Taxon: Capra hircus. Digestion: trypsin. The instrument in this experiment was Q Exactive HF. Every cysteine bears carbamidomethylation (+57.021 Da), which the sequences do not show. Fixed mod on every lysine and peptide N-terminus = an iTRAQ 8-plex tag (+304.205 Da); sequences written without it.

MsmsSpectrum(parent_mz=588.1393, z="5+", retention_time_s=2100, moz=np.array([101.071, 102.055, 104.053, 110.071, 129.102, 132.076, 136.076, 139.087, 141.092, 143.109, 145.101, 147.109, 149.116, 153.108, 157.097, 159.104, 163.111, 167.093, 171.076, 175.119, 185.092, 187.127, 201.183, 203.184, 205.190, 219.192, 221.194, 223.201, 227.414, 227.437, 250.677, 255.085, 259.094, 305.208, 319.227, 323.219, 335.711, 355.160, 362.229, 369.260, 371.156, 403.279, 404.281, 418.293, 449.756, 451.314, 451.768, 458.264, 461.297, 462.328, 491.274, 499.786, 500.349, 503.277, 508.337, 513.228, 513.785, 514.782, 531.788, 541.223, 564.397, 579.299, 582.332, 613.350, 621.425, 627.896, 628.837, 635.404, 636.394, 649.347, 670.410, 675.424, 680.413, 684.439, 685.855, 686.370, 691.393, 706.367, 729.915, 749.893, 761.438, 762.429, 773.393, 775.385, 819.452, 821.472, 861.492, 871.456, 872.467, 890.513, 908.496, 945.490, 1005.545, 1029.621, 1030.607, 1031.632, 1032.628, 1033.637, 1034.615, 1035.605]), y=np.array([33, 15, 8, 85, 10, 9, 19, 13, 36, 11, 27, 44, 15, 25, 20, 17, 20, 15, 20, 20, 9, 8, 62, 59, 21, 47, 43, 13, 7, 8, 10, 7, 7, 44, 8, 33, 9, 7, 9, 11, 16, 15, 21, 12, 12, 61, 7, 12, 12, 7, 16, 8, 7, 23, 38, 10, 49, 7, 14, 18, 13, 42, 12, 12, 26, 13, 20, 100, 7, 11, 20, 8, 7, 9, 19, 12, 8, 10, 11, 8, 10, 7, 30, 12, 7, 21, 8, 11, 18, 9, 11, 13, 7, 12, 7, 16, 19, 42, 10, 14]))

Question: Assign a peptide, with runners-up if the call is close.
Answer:
1. TVQQHQMVNQALKEEIK 0.98

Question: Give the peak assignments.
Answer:
- 101.071: imm(Q)
- 102.055: imm(E)
- 104.053: imm(M)
- 110.071: imm(H)
- 449.756: b5(2+)
- 451.314: y1
- 513.785: b6(2+)
- 564.397: y2
- 579.299: b7(2+)
- 627.896: y5(2+)
- 628.837: b8(2+)
- 675.424: y3-H2O
- 684.439: y6(2+)
- 685.855: b9(2+)
- 749.893: b10(2+)
- 761.438: b4